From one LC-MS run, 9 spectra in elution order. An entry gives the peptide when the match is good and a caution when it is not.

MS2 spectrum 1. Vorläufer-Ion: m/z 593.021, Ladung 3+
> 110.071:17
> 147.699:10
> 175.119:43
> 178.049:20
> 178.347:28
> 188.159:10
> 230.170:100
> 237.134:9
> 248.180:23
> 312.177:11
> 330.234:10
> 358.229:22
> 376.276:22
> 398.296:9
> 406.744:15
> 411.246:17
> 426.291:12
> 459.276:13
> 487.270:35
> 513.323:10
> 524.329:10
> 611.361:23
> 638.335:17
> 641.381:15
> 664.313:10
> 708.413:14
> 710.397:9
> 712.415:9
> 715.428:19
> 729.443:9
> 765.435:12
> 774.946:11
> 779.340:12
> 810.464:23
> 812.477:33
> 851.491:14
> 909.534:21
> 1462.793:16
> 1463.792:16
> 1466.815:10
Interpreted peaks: -
Suggested sequence: no peptide assigned

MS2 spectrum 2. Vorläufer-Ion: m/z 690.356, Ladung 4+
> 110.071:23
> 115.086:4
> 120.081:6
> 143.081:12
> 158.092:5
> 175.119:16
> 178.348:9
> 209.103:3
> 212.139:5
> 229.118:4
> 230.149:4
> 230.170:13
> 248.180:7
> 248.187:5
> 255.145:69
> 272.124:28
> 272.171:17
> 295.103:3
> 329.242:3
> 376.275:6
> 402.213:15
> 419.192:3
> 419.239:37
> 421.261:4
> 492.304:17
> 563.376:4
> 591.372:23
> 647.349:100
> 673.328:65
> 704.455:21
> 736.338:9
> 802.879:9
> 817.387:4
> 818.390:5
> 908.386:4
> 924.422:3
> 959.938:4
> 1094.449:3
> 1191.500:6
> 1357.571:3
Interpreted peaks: -
Suggested sequence: none found

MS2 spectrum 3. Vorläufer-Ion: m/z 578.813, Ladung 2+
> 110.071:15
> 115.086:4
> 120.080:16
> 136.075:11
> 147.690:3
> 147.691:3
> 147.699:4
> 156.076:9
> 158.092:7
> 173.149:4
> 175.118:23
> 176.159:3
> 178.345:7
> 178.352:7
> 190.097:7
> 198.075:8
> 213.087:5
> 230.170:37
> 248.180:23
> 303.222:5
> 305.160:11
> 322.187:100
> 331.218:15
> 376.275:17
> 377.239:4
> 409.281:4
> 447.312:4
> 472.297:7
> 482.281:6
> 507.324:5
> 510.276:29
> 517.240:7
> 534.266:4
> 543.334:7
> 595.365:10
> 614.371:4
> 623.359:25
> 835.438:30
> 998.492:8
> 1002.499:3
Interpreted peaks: -
Suggested sequence: unassigned

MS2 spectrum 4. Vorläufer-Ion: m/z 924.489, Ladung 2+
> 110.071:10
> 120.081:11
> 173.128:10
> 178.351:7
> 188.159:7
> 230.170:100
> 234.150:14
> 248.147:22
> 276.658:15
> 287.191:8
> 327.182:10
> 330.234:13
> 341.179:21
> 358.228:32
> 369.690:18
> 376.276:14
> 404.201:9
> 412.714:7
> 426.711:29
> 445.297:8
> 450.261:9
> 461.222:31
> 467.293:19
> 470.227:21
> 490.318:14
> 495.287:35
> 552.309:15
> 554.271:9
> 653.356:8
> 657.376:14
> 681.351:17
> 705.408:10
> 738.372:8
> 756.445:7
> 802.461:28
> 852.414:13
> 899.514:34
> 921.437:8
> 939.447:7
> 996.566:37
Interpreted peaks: -
Suggested sequence: no confident match

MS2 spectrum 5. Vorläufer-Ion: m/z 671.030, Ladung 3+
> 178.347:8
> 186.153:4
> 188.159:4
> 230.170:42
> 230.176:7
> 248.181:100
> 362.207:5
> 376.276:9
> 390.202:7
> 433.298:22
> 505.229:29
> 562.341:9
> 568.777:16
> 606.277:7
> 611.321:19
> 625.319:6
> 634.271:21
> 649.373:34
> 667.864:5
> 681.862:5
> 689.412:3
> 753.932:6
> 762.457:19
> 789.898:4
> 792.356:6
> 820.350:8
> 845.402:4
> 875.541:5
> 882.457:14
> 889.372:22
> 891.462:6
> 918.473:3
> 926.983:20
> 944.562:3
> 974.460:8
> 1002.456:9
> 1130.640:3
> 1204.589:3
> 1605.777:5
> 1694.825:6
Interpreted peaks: -
Suggested sequence: not identified

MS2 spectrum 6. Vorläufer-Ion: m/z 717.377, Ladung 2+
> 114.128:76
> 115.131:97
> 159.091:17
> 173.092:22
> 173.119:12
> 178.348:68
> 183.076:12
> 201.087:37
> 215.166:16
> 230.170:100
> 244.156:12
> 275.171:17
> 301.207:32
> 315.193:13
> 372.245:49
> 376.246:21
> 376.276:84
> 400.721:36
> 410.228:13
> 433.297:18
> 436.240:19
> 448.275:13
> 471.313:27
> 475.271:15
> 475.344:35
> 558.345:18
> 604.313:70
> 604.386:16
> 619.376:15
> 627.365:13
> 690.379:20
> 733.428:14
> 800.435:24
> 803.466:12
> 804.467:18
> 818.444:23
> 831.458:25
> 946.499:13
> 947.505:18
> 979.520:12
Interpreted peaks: -
Suggested sequence: none found

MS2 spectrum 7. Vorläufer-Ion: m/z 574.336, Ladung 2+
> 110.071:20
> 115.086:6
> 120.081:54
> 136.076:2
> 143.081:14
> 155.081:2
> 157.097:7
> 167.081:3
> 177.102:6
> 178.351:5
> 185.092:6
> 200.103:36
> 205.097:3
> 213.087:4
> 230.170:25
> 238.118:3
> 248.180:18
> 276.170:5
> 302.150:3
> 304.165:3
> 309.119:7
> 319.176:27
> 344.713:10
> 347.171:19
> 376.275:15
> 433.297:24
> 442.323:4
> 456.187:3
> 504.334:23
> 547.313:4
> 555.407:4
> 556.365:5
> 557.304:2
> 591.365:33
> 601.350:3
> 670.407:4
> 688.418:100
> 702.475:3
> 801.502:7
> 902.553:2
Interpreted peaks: -
Suggested sequence: none found

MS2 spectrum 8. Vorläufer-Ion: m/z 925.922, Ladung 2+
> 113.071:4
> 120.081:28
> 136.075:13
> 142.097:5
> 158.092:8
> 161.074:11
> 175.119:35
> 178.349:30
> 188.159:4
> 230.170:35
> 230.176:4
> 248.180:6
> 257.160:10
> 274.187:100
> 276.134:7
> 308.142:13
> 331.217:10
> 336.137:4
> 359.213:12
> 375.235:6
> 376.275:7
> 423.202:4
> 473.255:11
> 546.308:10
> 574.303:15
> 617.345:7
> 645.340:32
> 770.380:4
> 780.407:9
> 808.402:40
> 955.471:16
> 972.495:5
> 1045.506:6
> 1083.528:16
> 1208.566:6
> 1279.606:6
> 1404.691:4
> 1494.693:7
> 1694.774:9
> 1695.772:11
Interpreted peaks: -
Suggested sequence: no reliable match

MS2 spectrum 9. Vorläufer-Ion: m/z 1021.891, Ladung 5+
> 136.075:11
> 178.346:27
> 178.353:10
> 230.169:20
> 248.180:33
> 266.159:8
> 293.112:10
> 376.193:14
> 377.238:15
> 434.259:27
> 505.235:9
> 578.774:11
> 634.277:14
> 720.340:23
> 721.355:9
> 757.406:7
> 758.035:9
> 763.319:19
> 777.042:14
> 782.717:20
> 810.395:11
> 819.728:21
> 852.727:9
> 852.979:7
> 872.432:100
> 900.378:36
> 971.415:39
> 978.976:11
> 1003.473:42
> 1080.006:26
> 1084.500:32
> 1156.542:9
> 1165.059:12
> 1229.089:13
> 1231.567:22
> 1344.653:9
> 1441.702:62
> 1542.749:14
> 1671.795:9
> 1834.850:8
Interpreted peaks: -
Suggested sequence: unassigned

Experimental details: The study covers Homo sapiens and Mus musculus. The study profiles proteome, phosphoproteome and enriched kinome of estrogen receptor-positive breast cancer patient-derived xenograft tumors, including ESR1 fusion-driven models, to find kinase reprogramming that could be targeted. Tumors were compared in multiplexed TMT experiments with deep fractionation and by targeted kinobead assays. Experimental condition: material: patient-derived xenograft tumor; clinical group: ER-positive breast cancer; fraction: 05. Proteins were digested with trypsin. Tandem mass spectra were obtained on LTQ Orbitrap by means of HCD fragmentation.